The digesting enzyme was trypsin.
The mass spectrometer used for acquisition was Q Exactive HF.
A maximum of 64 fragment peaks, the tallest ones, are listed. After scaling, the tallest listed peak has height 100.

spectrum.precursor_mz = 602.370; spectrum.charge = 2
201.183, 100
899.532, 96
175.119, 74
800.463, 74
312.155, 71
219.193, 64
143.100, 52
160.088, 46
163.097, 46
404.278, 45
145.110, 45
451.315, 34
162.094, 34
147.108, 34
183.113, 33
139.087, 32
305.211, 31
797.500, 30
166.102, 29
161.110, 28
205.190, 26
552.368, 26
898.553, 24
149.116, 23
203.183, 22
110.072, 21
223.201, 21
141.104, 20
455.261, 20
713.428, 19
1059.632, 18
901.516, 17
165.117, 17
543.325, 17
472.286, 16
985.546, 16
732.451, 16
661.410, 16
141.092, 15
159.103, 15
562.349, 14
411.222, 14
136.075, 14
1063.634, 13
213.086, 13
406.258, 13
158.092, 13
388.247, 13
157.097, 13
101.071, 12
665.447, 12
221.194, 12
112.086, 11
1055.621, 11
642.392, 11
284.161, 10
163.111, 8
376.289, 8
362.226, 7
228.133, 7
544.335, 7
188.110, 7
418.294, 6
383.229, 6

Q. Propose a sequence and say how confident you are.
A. (itraq8)-VSAVAPLSR (confidence 0.99)

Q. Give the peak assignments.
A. 112.09 [Imm-R-NH3], 158.09 [y1-NH3], 175.12 [y1], 228.13 [y4-NH3 2+], 305.21 [cleaved tag], 376.29 [a1], 404.28 [b1], 455.26 [y4-NH3], 472.29 [y4], 543.33 [y5], 544.34 [b3-H2O], 562.35 [b3], 642.39 [y6], 661.41 [b4], 713.43 [y7], 732.45 [b5], 800.46 [y8]

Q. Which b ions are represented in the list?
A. b1, b3, b4 and b5.